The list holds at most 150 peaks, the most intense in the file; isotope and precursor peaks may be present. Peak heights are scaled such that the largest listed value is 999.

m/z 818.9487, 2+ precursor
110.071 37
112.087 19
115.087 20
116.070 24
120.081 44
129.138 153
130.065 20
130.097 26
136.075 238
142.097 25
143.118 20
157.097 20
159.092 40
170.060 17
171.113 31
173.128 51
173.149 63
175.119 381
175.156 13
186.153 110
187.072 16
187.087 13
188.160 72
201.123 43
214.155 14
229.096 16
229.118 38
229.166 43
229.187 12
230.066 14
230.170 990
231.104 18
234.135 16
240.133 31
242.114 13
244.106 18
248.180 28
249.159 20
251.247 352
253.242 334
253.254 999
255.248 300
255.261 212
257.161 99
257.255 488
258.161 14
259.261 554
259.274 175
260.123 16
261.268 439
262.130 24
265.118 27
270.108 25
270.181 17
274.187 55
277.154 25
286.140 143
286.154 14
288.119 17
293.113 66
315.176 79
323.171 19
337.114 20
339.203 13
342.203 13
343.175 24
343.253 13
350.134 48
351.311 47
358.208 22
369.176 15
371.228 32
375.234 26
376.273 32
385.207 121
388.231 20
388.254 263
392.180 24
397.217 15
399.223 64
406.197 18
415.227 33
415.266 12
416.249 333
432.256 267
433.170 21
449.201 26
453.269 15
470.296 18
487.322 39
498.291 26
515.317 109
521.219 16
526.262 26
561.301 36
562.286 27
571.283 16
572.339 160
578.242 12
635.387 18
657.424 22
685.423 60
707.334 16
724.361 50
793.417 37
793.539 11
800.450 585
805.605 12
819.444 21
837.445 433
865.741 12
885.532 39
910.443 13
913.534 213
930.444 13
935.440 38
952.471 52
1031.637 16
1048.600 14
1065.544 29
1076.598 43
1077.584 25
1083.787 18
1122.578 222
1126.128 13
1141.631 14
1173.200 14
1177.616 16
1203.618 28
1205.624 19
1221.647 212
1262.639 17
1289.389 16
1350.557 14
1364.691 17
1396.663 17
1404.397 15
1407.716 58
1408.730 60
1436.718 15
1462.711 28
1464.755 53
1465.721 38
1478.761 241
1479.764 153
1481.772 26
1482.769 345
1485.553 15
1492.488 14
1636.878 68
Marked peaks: 112.09 is R-NH3 immonium, 129.14 is reporter, 136.08 is Y immonium, 159.09 is W immonium, 175.12 is y(1), 230.17 is intact tag, 257.16 is y(2)-NH3, 270.11 is int EGT-H2O, 270.18 is int VGL, 274.19 is y(2), 286.14 is int GLD, 288.12 is int EGT, 342.20 is int LDL, 350.13 is int YEG, 358.21 is y(3)-NH3, 375.23 is y(3), 385.21 is int VGLD, 388.25 is a(1), 392.18 is int DLY, 399.22 is int GLDL, 406.20 is int LYE, 415.23 is y(4)-NH3, 416.25 is b(1), 432.26 is y(4), 487.32 is a(2), 515.32 is b(2), 561.30 is y(5), 572.34 is b(3), 657.42 is a(4), 685.42 is b(4), 707.33 is y(6)-NH3, 724.36 is y(6), 800.45 is b(5), 837.45 is y(7), 913.53 is b(6), 935.44 is y(8)-NH3, 952.47 is y(8), 1048.60 is a(7), 1076.60 is b(7), 1122.58 is y(10), 1221.65 is y(11), 1636.88 is p
Possible peptides: {"(tmt)-WVGLDLYEGTVR": "99%"}
Formula: C73[13C]4H118N17[15N]O21
Monoisotopic mass: 1635.8823 Da
Matched intensity: 45%
Cleavages seen: 11 of 11
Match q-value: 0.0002
Protein: T-complex protein 1 subunit alpha (MGAL_10B085441, A0A8B6DIG2)

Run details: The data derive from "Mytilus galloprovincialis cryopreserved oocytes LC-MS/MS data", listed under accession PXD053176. The sample was prepared from Mytilus galloprovincialis. Experimental condition: material: oocytes; multiplexed conditions: seawater control, DMSO 1.5 M, ethylene glycol 1.5 M, each cryoprotectant with flash freezing or monitored slow freezing; fraction: 5. Protease: trypsin. Instrument: LTQ Orbitrap Elite.